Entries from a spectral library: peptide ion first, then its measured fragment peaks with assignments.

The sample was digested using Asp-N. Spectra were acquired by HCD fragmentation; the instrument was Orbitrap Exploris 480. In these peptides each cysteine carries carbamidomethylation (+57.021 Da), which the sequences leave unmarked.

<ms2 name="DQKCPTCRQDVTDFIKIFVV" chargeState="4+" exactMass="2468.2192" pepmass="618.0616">
<ms2>
<peak mz="120.081" intensity="9164" ion="immonium F"/>
<peak mz="129.102" intensity="9999"/>
<peak mz="133.061" intensity="1482"/>
<peak mz="183.150" intensity="1682"/>
<peak mz="194.001" intensity="906"/>
<peak mz="201.123" intensity="1088" ion="int. VT"/>
<peak mz="217.155" intensity="1189" ion="y2"/>
<peak mz="219.150" intensity="1465"/>
<peak mz="227.067" intensity="1456" ion="b2-NH3"/>
<peak mz="231.150" intensity="1960"/>
<peak mz="233.166" intensity="1609" ion="int. FI-CO"/>
<peak mz="244.093" intensity="1701" ion="b2"/>
<peak mz="261.161" intensity="1759" ion="int. FI"/>
<peak mz="372.188" intensity="832" ion="b3"/>
<peak mz="488.325" intensity="1615" ion="int. KIFV"/>
<peak mz="532.221" intensity="2600" ion="b4"/>
<peak mz="543.310" intensity="889"/>
<peak mz="605.402" intensity="1152" ion="y5"/>
<peak mz="613.367" intensity="999"/>
<peak mz="645.274" intensity="2427" ion="b10++"/>
<peak mz="671.356" intensity="1077"/>
<peak mz="694.810" intensity="1521" ion="b11++"/>
<peak mz="697.001" intensity="1033"/>
<peak mz="703.712" intensity="2783"/>
<peak mz="707.997" intensity="1073"/>
<peak mz="742.370" intensity="980"/>
<peak mz="778.899" intensity="882"/>
<peak mz="793.842" intensity="1033" ion="b13-H2O++"/>
<peak mz="802.845" intensity="2624" ion="b13++"/>
<peak mz="805.883" intensity="892"/>
<peak mz="862.386" intensity="1440"/>
<peak mz="876.373" intensity="4336" ion="b14++"/>
<peak mz="918.923" intensity="1383"/>
<peak mz="932.926" intensity="2917" ion="b15++"/>
<peak mz="941.447" intensity="1219"/>
<peak mz="996.982" intensity="1053" ion="b16++"/>
<peak mz="1073.467" intensity="1084"/>
<peak mz="1234.516" intensity="897"/>
<peak mz="1350.657" intensity="1135"/>
<peak mz="1606.431" intensity="844"/>
</ms2>
</ms2>
Probability: 0.99

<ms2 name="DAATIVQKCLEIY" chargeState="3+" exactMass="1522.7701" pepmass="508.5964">
<ms2>
<peak mz="123.044" intensity="1015"/>
<peak mz="129.102" intensity="614"/>
<peak mz="133.043" intensity="904" ion="immonium C(cam)"/>
<peak mz="136.076" intensity="7968" ion="immonium Y"/>
<peak mz="147.044" intensity="623"/>
<peak mz="159.077" intensity="3693" ion="a2"/>
<peak mz="165.055" intensity="7148"/>
<peak mz="173.092" intensity="465" ion="int. AT"/>
<peak mz="182.081" intensity="9999" ion="y1"/>
<peak mz="187.072" intensity="4782" ion="b2"/>
<peak mz="187.144" intensity="765" ion="int. TI-CO"/>
<peak mz="215.139" intensity="814" ion="int. TI"/>
<peak mz="228.135" intensity="557" ion="int. VQ"/>
<peak mz="240.135" intensity="429"/>
<peak mz="257.160" intensity="433" ion="int. QK"/>
<peak mz="258.109" intensity="2118" ion="b3"/>
<peak mz="268.166" intensity="574"/>
<peak mz="274.122" intensity="509" ion="int. CL"/>
<peak mz="295.166" intensity="1046" ion="y2"/>
<peak mz="341.146" intensity="3174" ion="b4-H2O"/>
<peak mz="359.157" intensity="2109" ion="b4"/>
<peak mz="403.165" intensity="1127" ion="int. CLE"/>
<peak mz="426.235" intensity="442"/>
<peak mz="454.230" intensity="1918" ion="b5-H2O"/>
<peak mz="472.240" intensity="768" ion="b5"/>
<peak mz="513.250" intensity="456"/>
<peak mz="516.262" intensity="469" ion="int. VQKC"/>
<peak mz="531.260" intensity="1098" ion="int. KCLE"/>
<peak mz="553.297" intensity="458" ion="b6-H2O"/>
<peak mz="571.310" intensity="442" ion="b6"/>
<peak mz="629.347" intensity="536"/>
<peak mz="641.309" intensity="565"/>
<peak mz="642.294" intensity="543"/>
<peak mz="659.319" intensity="666"/>
<peak mz="730.392" intensity="467"/>
<peak mz="758.388" intensity="1115"/>
<peak mz="871.473" intensity="463"/>
<peak mz="896.485" intensity="558"/>
<peak mz="987.495" intensity="1429" ion="b9"/>
<peak mz="1229.618" intensity="620" ion="b11"/>
</ms2>
</ms2>
Probability: 0.99